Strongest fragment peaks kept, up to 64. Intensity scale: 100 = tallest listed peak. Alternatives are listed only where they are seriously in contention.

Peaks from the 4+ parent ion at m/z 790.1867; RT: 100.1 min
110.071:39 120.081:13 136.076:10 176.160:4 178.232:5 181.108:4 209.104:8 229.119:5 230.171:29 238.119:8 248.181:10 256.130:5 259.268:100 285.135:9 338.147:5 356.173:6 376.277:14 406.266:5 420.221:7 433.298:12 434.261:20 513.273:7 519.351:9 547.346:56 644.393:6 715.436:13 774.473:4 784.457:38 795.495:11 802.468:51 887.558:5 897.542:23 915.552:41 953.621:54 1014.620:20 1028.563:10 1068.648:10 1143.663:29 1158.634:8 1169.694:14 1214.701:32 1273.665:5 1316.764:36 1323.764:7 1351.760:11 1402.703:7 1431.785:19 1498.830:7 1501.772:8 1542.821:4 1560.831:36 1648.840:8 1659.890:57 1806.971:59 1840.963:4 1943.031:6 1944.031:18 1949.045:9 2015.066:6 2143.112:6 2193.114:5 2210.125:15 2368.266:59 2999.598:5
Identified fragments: H immonium at 110.071, F immonium at 120.081, Y immonium at 136.076, AH-CO internal at 181.108, AH internal at 209.104, VE internal at 229.119, whole tag at 230.171, PAS-H2O internal at 238.119, PAS internal at 256.130, HF internal at 285.135, EAH internal at 338.147, AHF internal at 356.173, y1 at 376.277, a2 at 406.266, y2 at 433.298, b2 at 434.261, a3 at 519.351, b3 at 547.346, b4 at 644.393, b5 at 715.436, a6 at 774.473, b6-H2O at 784.457, b6 at 802.468, a7 at 887.558, b7-H2O at 897.542, b7 at 915.552, y4 at 953.621, b8 at 1014.620, y5 at 1068.648, b9 at 1143.663, y6 at 1169.694, b10 at 1214.701, y7 at 1316.764, a11 at 1323.764, b11 at 1351.760, y8 at 1431.785, b12 at 1498.830, y9-H2O at 1542.821, y9 at 1560.831, y10 at 1659.890, y11 at 1806.971, y12 at 1944.031, y13 at 2015.066
Best match: (+229.16)-GFIPASLVEAHFVEDFTDYK(+229.16)GK(+229.16), probability 99%
Modifications: a TMT 6/10/11-plex tag on the N-terminus, a TMT 6/10/11-plex tag on K20 and a TMT 6/10/11-plex tag on K22; Formula: C140[13C]12H228N29[15N]3O40; Mass error: +2.3 ppm; Intensity explained: 74%; Precursor neutral mass: 3156.718 Da

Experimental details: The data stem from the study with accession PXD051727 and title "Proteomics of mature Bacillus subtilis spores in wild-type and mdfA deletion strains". Sample: Bacillus subtilis PY79. Experimental condition: strain: PY79; material: mature spores; extract: high pH reversed-phase peptide fraction; fraction: 5. The proteins were cleaved with trypsin. Instrument | Orbitrap Fusion.